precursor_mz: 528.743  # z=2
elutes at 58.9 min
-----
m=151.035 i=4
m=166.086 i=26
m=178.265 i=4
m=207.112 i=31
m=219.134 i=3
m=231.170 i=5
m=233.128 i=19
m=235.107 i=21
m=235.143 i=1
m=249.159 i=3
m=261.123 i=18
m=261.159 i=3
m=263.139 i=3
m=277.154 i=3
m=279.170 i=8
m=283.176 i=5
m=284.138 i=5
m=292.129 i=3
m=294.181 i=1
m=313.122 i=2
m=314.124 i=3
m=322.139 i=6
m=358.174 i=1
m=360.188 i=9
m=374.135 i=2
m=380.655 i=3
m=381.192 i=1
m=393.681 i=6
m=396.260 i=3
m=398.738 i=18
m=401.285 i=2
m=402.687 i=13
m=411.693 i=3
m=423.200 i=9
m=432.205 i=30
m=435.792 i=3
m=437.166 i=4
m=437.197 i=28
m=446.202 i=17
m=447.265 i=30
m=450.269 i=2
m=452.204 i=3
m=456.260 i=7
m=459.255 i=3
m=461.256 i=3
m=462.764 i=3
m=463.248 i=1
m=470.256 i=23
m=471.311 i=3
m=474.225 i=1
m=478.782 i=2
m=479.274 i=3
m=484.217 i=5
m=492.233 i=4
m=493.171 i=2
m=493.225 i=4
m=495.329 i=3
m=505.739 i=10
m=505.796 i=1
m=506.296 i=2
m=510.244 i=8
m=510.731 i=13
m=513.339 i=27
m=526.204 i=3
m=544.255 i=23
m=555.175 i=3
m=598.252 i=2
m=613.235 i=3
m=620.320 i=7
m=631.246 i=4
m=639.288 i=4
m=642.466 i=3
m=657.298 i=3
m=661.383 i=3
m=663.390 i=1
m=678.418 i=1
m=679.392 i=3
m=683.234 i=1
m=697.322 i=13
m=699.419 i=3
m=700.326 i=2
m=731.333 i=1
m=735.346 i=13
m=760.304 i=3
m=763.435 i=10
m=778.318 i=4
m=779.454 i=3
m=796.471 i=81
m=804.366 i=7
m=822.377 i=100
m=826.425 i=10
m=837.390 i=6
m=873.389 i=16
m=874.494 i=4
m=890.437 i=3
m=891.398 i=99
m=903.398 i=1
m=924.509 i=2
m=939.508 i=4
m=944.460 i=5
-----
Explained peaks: y1+ +F = 166.086, y2+ +L = 279.170, y5+ +GHF = 620.320, y6+ +D = 735.346, y7+ +S = 822.377, y7++ = 411.693, y8++ +Y = 493.225, b2+ +AY = 235.107, b3+ +S = 322.139, b4+ +D = 437.166, b6+ +GH = 631.246, b7+ +F = 778.318, b8+ +L = 891.398, b8++ = 446.202, y2-H2O+ = 261.159, y7-H2O+ = 804.366, y7-H2O++ = 402.687, y8-H2O++ = 484.217, b6-H2O+ = 613.235, b7-H2O+ = 760.304, b7-H2O++ = 380.655, b8-H2O+ = 873.389, b8-H2O++ = 437.197, a2+ = 207.112
Best candidate: AYSDGHFLF [confident]
Modifications: none | Cleavages seen: 7 of 8 | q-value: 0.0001
Likely also present: YPPWPGKIV [z=2] - y2+ = 231.170, b2+ = 261.123, b3+ = 358.174, y5+ = 513.339, b4+ = 544.255, y6+ = 699.419, y7+ = 796.471, b7+ = 826.425, b8+ = 939.508

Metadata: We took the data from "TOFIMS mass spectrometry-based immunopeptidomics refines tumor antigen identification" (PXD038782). Source organism: Homo sapiens. Which protease was used? None; the peptides were measured undigested. Fragmentation method: CID.